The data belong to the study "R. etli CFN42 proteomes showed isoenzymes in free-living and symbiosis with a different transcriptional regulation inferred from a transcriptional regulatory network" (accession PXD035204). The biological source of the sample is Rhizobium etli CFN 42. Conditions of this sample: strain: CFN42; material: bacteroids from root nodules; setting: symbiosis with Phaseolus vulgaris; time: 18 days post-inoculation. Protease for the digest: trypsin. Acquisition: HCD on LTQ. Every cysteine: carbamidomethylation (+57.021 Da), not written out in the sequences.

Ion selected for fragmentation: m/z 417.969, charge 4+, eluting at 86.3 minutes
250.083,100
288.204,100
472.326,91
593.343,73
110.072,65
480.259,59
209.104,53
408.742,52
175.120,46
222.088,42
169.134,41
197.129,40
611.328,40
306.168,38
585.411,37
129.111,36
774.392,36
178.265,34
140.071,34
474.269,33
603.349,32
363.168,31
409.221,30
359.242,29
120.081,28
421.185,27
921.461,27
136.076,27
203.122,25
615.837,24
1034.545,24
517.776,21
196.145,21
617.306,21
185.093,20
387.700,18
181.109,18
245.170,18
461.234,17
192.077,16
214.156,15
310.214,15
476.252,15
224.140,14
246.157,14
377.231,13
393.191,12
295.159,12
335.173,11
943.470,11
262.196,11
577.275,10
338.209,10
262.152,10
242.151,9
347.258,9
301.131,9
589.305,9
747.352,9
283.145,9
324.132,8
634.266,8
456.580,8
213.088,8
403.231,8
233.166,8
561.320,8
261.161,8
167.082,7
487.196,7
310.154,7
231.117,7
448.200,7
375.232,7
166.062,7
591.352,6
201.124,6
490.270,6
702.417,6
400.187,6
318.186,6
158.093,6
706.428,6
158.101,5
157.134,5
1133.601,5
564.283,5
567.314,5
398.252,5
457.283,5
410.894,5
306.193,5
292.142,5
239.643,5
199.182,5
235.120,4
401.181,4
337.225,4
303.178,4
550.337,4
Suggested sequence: ETAHPVLFYHADLR, 99%
Bond coverage: 12 of 13
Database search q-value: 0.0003
Protein: 3-oxoacyl-(Acyl carrier protein) reductase protein (fabG1, Q2KBX0)
Taxon: Rhizobium etli
Neutral mass: 1667.847 Da
Matched peaks: 110.072: imm. H, 120.081: imm. F, 136.076: imm. Y, 158.093: y1-NH3+, 175.120: y1+, 213.088: b2-H2O+, 288.204: y2+, 292.142: int. TAH-H2O, 306.168: y5++, 310.154: int. TAH, 310.214: int. PVL, 324.132: int. HAD, 387.700: y6++, 403.231: y3+, 410.894: y10+++, 421.185: b4-H2O+, 448.200: int. FYH, 456.580: y11+++, 457.283: int. PVLF, 461.234: y7++, 474.269: y4+, 480.259: y12+++, 487.196: int. YHAD, 517.776: y8++, 567.314: y9++, 611.328: y5+, 615.837: y10++, 617.306: b6-H2O+, 774.392: y6+, 921.461: y7+, 1034.545: y8+